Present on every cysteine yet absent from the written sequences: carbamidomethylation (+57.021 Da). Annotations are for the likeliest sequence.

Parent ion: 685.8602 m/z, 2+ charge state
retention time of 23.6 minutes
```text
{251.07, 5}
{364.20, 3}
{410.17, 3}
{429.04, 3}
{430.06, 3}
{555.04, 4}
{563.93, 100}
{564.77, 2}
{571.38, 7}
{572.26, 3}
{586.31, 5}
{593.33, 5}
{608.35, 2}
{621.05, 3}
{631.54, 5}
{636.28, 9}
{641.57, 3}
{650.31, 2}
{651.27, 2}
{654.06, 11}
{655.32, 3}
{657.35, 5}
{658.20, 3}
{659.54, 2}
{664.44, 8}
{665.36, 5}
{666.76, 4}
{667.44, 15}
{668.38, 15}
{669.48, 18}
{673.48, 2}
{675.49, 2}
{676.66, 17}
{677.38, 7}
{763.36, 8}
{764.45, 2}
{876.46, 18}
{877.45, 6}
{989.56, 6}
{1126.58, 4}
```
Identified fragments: y7 at 593.33, y8 at 664.44, y9 at 763.36, y10 at 876.46, y11 at 989.56, y12 at 1126.58, y12++ at 563.93, b5 at 608.35, b3-H2O at 364.20, parent-H2O++ at 676.66, y9 isotope at 764.45, y10 isotope at 877.45
Possible identities:
1. M(ox)PHLLVAGSTGSGK (fairly confident, 90%)
Chemical formula: C58H99N17O19S | Precursor mass error: +2.5 ppm | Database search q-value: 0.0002 | Taxon: Mycobacterium tuberculosis

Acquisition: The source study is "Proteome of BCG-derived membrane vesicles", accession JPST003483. Sample source (organism): Mycobacterium tuberculosis variant bovis BCG. Sample details: strain: BCG; material: membrane vesicles; extract: SDS-PAGE in-gel tryptic digest. The digesting enzyme was trypsin. Run on LTQ Orbitrap Velos Pro. Fragment tolerance: 0.5 m/z.